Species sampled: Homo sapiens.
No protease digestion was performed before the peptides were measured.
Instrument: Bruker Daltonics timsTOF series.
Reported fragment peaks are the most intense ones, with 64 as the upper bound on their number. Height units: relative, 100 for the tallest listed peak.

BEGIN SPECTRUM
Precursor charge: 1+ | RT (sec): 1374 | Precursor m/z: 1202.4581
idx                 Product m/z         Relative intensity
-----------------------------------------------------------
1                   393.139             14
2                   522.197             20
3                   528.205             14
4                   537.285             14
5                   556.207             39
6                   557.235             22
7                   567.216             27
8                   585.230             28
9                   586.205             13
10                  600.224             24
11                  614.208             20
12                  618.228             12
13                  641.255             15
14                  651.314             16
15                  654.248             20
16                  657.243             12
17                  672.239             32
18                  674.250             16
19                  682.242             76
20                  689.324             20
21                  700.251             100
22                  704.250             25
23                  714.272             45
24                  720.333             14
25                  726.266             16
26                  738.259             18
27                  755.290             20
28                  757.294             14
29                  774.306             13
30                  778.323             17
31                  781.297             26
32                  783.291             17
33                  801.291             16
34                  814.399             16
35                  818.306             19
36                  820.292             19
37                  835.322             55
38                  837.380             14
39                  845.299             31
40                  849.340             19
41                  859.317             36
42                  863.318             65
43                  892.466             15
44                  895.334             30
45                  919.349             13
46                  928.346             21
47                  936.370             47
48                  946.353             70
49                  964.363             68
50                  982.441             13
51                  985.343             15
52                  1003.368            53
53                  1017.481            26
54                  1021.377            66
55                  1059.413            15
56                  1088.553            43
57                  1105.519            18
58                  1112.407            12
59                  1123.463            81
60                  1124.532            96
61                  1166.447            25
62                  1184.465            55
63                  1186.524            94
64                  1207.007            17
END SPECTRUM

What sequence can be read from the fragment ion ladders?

The precursor ion at m/z 1202.4581 carries charge 1+, so its neutral mass is 1201.451 Da.

From a start of water plus a proton (19.018), the y ions read from the C-terminal end:
y? 618.228: +599.210 = residues not identified by this step
y? 781.297: +163.069 = Y
y? 895.334: +114.037 = tentatively N, or G + G
From the final y ion to the full peptide (MH+): 307.12 = residues not identified by this step

Start at 1.007 (a proton) and follow the b series from the N-terminus:
b? 585.230: +584.223 = residues not identified by this step
b? 700.251: +115.021 = D
b? 863.318: +163.067 = Y
b? 964.363: +101.045 = T
b? 1021.377: +57.014 = G
Remaining mass between the last b ion and MH+ - H2O: 163.07 = Y

These steps get as far as [307.12][114.037]YDYTGY, leaving the gaps open.

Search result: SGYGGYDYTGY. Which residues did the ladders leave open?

SGY accounts for the 307.12 gap (calc. 307.117).
GG accounts for the 114.037 gap (calc. 114.043).
Its calculated mass is 1201.456 Da, and the precursor gives 1201.451.

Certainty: 99%
Fragment ions: {"393.14": "internal GGYD", "557.24": "a6", "567.22": "b6-18", "585.23": "b6", "600.22": "y5-18", "618.23": "y5", "682.24": "b7-18", "700.25": "b7", "781.30": "y6", "820.29": "y7-18", "835.32": "a8", "845.30": "b8-18", "863.32": "b8", "895.33": "y8", "936.37": "a9", "946.35": "b9-18", "964.36": "b9", "1003.37": "b10-18", "1021.38": "b10", "1184.47": "p-18"}